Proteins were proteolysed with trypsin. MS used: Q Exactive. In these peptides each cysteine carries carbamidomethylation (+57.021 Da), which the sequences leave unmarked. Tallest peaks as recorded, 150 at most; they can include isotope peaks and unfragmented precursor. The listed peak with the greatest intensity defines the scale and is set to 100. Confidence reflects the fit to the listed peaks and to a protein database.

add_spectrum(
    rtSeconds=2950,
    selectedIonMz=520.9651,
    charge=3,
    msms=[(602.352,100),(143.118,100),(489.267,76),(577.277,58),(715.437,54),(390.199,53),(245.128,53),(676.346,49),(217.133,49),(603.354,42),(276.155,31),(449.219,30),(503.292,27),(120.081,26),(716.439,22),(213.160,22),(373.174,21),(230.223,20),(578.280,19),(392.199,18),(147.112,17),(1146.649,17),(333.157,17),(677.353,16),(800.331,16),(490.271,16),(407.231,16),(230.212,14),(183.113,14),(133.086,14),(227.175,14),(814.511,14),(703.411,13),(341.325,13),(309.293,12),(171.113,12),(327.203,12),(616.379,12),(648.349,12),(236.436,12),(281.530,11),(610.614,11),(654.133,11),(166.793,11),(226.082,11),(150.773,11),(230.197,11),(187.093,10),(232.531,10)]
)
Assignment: GLPFFGQVLLVNEK
P(correct): 99%
Mods: none
Precursor error: +1.5 ppm
Matched intensity: 77%
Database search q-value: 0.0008
Stretches of unproven order: G1-L2, P3-F4, F5-Q7
Interpreted peaks:
120.081,immonium F
143.118,a2
147.112,y1
171.113,b2
213.160,internal VL
217.133,internal PF-CO
227.175,internal LL
245.128,internal PF
276.155,y2
327.203,internal LVN
333.157,internal FGQ
373.174,y3-NH3
390.199,y3
392.199,internal PFF
449.219,internal PFFG
489.267,y4
490.271,y4 isotope
577.277,internal PFFGQ
578.280,internal PFFGQ isotope
602.352,y5
603.354,y5 isotope
676.346,internal PFFGQV
677.353,internal PFFGQV isotope
715.437,y6
716.439,y6 isotope
814.511,y7
1146.649,y10